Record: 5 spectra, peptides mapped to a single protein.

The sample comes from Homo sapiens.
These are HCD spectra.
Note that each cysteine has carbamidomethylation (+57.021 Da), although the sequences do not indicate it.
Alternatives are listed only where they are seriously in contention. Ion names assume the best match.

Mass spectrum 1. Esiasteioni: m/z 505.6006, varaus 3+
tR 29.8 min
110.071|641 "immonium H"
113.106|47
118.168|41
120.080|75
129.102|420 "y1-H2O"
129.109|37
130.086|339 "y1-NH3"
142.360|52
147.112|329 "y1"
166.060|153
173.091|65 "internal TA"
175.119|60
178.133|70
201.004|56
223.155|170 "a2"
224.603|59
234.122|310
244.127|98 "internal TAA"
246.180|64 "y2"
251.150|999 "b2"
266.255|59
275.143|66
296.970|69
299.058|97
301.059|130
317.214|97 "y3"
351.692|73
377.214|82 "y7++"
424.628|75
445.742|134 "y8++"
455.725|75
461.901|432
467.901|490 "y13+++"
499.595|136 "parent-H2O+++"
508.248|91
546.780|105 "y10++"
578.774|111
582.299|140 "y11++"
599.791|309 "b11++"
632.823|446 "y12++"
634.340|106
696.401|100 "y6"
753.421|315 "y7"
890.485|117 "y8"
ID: LHTAAMHGHLEAVK
ID confidence: confident

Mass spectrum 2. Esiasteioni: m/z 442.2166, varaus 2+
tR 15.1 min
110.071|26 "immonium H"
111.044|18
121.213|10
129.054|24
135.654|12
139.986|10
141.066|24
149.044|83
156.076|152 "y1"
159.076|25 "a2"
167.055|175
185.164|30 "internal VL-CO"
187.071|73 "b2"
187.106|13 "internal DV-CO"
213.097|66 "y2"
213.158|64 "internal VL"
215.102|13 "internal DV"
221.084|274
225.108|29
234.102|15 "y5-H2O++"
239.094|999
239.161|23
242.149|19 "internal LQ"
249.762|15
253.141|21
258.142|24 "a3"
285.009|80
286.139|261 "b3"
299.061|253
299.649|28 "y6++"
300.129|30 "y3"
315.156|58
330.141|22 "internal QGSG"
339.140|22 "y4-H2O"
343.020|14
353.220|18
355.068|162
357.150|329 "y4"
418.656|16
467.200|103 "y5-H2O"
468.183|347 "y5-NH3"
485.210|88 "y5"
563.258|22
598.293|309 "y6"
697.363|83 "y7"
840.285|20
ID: ADVLQGSGH
ID confidence: confident

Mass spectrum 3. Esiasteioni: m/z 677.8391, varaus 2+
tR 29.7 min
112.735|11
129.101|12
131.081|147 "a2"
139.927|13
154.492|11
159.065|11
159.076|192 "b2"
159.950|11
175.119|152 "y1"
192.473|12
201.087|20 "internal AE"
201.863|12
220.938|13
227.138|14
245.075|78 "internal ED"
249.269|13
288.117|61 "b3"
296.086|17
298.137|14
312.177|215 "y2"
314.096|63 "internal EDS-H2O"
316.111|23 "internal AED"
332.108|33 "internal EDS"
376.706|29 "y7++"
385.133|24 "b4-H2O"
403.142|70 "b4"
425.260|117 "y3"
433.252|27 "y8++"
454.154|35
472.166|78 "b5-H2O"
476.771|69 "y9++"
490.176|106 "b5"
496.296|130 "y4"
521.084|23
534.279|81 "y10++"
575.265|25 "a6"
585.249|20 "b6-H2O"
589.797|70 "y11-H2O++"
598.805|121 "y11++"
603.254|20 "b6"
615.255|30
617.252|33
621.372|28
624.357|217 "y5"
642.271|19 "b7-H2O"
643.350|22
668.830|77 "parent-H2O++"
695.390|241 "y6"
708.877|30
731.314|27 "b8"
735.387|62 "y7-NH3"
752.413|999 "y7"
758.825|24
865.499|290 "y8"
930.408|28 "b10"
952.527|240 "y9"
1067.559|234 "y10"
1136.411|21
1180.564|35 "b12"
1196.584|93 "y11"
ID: SAEDSLGAQALHR
ID confidence: confident

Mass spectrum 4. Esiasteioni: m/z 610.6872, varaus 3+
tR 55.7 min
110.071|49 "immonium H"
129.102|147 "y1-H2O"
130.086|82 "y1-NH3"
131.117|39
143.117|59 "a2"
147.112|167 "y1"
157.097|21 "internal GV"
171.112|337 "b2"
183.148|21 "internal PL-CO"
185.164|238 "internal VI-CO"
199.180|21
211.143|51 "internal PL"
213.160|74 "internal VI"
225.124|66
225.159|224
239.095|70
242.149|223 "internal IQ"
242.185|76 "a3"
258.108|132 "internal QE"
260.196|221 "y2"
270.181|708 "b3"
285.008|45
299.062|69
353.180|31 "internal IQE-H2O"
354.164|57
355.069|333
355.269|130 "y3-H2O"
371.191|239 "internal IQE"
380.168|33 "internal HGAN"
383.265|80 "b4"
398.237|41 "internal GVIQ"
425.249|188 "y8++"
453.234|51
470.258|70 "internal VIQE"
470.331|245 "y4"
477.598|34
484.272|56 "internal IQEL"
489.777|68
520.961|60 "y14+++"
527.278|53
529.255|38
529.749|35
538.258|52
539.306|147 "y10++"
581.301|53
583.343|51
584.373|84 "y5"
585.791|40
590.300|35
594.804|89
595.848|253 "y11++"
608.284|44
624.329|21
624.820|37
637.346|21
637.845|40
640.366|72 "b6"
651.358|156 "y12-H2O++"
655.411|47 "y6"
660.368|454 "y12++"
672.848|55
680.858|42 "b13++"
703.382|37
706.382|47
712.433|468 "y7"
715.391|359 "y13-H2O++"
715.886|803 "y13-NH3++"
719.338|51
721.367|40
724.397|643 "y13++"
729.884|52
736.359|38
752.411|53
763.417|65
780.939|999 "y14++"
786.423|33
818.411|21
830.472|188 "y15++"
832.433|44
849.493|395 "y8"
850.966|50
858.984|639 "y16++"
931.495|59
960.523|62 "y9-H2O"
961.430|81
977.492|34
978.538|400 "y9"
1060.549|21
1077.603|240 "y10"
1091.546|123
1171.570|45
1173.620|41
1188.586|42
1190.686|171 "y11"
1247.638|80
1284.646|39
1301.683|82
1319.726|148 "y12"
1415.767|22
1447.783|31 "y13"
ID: LGVIQELVEHGANPLLK
ID confidence: confident

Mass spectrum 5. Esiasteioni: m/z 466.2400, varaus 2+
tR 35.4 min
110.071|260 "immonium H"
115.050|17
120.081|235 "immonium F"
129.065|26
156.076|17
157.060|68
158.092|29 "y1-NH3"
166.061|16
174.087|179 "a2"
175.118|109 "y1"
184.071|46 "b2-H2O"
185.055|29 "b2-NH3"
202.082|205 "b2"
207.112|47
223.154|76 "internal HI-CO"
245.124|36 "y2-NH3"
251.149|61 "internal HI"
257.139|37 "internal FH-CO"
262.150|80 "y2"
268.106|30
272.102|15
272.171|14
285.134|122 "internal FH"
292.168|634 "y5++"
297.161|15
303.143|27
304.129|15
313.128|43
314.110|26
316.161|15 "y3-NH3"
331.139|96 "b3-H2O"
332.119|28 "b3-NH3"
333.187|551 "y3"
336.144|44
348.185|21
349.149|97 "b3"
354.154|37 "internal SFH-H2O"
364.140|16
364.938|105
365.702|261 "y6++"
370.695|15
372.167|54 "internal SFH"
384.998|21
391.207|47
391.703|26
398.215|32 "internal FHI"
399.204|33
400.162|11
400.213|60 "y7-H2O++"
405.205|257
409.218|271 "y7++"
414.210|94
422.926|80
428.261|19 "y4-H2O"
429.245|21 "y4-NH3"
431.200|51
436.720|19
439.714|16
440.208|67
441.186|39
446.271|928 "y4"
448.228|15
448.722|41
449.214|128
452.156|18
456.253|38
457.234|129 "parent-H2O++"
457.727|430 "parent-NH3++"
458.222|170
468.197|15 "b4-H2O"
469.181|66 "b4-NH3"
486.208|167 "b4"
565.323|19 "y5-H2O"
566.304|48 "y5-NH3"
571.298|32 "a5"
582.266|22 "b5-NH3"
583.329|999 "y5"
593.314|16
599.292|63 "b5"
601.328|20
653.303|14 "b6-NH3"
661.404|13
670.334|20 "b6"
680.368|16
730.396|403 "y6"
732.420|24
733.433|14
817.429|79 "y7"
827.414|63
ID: NSFHIASR
ID confidence: confident

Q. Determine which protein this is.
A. Ankyrin repeat domain-containing protein 16 (ANKRD16, Q6P6B7).

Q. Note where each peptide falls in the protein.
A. LGVIQELVEHGANPLLK (117-133), NSFHIASR (139-146), LHTAAMHGHLEAVK (175-188), SAEDSLGAQALHR (233-245), ADVLQGSGH (349-357).

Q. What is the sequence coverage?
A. 61 of the 361 residues, or 17%.